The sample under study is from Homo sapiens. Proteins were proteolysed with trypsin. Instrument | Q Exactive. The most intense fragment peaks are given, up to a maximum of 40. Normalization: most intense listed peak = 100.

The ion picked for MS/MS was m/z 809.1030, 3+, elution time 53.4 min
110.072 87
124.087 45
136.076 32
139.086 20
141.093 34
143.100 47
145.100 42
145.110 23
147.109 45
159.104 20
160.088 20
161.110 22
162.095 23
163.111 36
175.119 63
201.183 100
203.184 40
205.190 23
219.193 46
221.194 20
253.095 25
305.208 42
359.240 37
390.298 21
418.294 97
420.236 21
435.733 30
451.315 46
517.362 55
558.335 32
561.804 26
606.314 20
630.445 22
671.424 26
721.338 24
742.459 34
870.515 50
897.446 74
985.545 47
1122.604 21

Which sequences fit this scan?
(itraq8)-IVITGDGDIDHDQALAQAIR - secure

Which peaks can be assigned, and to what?
Imm-H = 110.072 | y1 = 175.119 | DH internal = 253.095 | y3 = 359.240 | a1 = 390.298 | b1 = 418.294 | b2 = 517.362 | y5 = 558.335 | y10++ = 561.804 | b3 = 630.445 | y6 = 671.424 | y7 = 742.459 | y8 = 870.515 | y9 = 985.545 | y10 = 1122.604

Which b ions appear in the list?
b1, b2 and b3.

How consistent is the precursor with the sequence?
The calculated m/z comes out at 809.1045, for an error of -1.8 ppm.

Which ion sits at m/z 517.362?
Ion b2 is the peak at m/z 517.362: the first 2 residues (IV), charge 1+.

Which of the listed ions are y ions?
y1, y3, y5, y6, y7, y8, y9 and y10.